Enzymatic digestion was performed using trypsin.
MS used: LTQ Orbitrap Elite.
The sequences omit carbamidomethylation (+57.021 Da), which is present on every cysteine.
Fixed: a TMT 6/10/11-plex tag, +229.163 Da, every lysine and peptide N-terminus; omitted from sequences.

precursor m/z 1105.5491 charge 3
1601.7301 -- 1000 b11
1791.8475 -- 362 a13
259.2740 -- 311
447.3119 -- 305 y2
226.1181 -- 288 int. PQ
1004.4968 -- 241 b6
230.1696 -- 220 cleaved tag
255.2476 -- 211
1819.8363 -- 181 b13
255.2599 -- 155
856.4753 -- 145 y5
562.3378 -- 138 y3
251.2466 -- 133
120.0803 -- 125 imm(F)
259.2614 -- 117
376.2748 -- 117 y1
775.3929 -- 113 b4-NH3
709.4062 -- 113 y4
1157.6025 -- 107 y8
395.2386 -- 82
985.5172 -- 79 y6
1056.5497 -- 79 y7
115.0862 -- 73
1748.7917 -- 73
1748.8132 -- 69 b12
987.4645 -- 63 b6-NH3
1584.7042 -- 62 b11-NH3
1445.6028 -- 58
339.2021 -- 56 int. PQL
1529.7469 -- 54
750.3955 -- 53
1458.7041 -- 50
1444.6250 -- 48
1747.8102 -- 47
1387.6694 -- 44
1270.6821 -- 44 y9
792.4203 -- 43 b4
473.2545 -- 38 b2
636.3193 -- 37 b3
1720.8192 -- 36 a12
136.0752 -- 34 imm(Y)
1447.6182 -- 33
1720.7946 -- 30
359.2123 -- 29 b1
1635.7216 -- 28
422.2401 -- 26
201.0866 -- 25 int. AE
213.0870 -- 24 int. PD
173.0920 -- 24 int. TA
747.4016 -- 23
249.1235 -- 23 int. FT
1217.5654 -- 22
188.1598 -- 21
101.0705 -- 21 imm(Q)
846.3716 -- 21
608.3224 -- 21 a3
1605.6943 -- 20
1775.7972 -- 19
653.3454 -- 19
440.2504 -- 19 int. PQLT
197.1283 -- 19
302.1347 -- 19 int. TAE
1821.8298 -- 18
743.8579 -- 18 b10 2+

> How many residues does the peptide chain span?
24 residues.

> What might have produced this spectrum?
ENYRPDFTYADFAPQLTAEFFDAK (confidence 0.99)

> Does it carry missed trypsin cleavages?
Missed sites: 0.